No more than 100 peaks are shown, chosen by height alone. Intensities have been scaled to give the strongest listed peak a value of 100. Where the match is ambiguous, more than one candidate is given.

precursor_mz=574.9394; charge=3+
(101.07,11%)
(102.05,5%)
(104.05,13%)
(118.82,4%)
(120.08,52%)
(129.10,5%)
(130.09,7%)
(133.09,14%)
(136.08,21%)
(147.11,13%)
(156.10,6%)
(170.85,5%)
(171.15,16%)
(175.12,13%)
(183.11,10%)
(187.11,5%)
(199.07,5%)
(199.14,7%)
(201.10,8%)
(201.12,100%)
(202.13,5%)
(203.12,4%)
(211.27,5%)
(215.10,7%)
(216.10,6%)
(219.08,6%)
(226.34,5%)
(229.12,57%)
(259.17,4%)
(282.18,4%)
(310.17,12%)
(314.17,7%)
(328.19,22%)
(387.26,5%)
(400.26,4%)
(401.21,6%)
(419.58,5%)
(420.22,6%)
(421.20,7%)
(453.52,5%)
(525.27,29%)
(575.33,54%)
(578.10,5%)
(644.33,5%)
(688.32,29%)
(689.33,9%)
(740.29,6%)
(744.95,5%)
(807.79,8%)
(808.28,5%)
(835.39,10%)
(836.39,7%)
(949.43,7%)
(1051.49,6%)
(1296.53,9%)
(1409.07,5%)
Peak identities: y1+ at 147.11, y2+ at 310.17, y4+ at 525.27, y5+ at 688.32, y6+ at 835.39, y7+ at 949.43, y10+ at 1296.53, b2+ at 229.12, b3+ at 328.19, y1-H2O+ at 129.10, y1-NH3+ at 130.09, y3-H2O+ at 420.22, y3-NH3+ at 421.20, a2+ at 201.12, int. VV-CO at 171.15, int. VD-CO at 187.11, int. VV at 199.14, int. VD at 215.10, int. TN at 216.10, int. VVD at 314.17, Imm-Q at 101.07, Imm-M at 104.05, Imm-F at 120.08, Imm-Y at 136.08, a2+ M+1 at 202.13, y5+ M+1 at 689.33, y6+ M+1 at 836.39
Interpretation: DLVVDMTNFYSQYK
Match probability: 99%
Mods: none
Formula: C78H115N17O25S
Theoretical neutral mass: 1721.7971 Da
Mass error: -0.4 ppm
Share of listed intensity explained: 68%
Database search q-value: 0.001
Taxon: Marchantia polymorpha
Measured neutral mass: 1721.796 Da

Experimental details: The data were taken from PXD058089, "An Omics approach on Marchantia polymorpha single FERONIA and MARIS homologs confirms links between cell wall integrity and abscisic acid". Derived from Marchantia polymorpha. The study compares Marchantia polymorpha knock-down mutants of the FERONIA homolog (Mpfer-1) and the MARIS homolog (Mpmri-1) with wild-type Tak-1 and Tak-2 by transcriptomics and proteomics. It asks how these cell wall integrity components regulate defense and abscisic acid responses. Recorded for this sample: run type: fraction series; material: thallus with rhizoids; pooled conditions: Tak-1, Tak-2, Mpfer-1, Mpmri-1; extract: strong cation exchange fractionation; fraction: SCX fraction 6. Digestion was done with trypsin. Instrument: Q Exactive Plus; fragmentation: HCD.